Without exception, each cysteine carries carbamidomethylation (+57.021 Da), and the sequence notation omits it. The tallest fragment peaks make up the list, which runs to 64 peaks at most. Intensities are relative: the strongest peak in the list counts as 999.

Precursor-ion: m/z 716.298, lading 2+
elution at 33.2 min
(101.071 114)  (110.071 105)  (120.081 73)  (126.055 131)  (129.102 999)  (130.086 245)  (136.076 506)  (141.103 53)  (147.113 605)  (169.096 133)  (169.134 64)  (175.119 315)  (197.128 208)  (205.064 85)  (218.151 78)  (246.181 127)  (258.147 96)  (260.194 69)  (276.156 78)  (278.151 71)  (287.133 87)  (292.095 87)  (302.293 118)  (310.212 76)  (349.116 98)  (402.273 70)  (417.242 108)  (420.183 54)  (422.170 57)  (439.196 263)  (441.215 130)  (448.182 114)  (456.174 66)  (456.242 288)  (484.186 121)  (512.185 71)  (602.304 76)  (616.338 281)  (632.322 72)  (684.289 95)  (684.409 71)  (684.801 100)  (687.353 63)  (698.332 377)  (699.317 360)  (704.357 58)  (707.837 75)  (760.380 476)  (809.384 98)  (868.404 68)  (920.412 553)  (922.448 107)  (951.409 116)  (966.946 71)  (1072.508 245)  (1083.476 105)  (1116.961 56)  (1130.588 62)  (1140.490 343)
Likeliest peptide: SGM(ox)GYCGAENIEK
Certainty: confident, 99%
Close rivals: none
PTMs: oxidation on M3
Formula: C57H90N16O23S2
Monoisotopic mass: 1430.5806 Da
Matched intensity: 46%
Bond coverage: 7 of 12
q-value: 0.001
Precursor neutral mass: 1430.581 Da
Order not shown by the fragments: S1-M3, G7-A8, E9-I11
Ions assigned:
(101.071 114) [?]  (110.071 105) [?]  (120.081 73) [?]  (126.055 131) [?]  (129.102 999) [y1-H2O]  (130.086 245) [y1-NH3]  (136.076 506) [imm(Y)]  (141.103 53) [?]  (147.113 605) [y1]  (169.096 133) [?]  (169.134 64) [?]  (175.119 315) [?]  (197.128 208) [?]  (205.064 85) [?]  (218.151 78) [?]  (246.181 127) [?]  (258.147 96) [y2-H2O]  (260.194 69) [?]  (276.156 78) [y2]  (278.151 71) [?]  (287.133 87) [?]  (292.095 87) [b3]  (302.293 118) [?]  (310.212 76) [?]  (349.116 98) [b4]  (402.273 70) [?]  (417.242 108) [?]  (420.183 54) [?]  (422.170 57) [?]  (439.196 263) [?]  (441.215 130) [?]  (448.182 114) [b5-CH4SO]  (456.174 66) [?]  (456.242 288) [?]  (484.186 121) [a5]  (512.185 71) [b5]  (602.304 76) [?]  (616.338 281) [?]  (632.322 72) [y5]  (684.289 95) [?]  (684.409 71) [?]  (684.801 100) [?]  (687.353 63) [?]  (698.332 377) [?]  (699.317 360) [?]  (704.357 58) [?]  (707.837 75) [?]  (760.380 476) [y7]  (809.384 98) [?]  (868.404 68) [?]  (920.412 553) [y8]  (922.448 107) [?]  (951.409 116) [?]  (966.946 71) [?]  (1072.508 245) [?]  (1083.476 105) [y9]  (1116.961 56) [?]  (1130.588 62) [?]  (1140.490 343) [y10]

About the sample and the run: Protease: trypsin.